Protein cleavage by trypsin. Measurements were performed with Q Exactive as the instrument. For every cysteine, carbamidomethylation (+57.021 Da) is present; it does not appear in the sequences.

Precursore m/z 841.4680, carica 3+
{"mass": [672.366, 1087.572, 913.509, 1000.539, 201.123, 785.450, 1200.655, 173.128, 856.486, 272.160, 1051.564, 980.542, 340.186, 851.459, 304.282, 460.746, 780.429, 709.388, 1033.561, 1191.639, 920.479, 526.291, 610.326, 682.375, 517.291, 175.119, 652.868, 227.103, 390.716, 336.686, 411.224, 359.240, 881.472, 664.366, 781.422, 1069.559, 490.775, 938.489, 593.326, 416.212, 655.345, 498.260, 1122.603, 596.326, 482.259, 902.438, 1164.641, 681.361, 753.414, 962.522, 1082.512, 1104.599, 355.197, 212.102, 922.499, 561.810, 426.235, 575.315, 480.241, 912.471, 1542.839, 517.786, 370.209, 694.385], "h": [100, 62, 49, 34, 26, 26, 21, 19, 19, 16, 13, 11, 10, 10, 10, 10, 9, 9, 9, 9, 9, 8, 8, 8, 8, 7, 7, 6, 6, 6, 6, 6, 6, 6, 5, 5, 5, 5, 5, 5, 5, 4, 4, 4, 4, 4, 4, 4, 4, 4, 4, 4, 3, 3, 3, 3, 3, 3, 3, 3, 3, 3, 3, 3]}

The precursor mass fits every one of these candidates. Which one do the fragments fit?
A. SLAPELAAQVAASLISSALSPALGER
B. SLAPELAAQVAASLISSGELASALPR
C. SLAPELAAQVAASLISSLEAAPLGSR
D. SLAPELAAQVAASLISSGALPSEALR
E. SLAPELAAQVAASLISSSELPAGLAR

D, i.e. SLAPELAAQVAASLISSGALPSEALR. Looking at matched b and y ions, we get 15 for A, 16 for B, 15 for C, 20 for D and 16 for E.

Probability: 99%
Fragment matches:
173.128	a2
175.119	y1
201.123	b2
227.103	int. PE
272.160	b3
336.686	y6²⁺
340.186	int. PEL
359.240	y3
370.209	int. AAQV
411.224	int. LAPE
480.241	b5-H2O
482.259	int. PELAA
498.260	b5
575.315	y5
593.326	b6-H2O
655.345	y6-NH3
664.366	b7-H2O
672.366	y6
682.375	b7
753.414	b8
785.450	y7
856.486	y8
881.472	b9
913.509	y9
962.522	b10-H2O
980.542	b10
1000.539	y10
1033.561	b11-H2O
1069.559	y11-H2O
1087.572	y11
1104.599	b12-H2O
1122.603	b12
1191.639	b13-H2O
1200.655	y12
1542.839	y16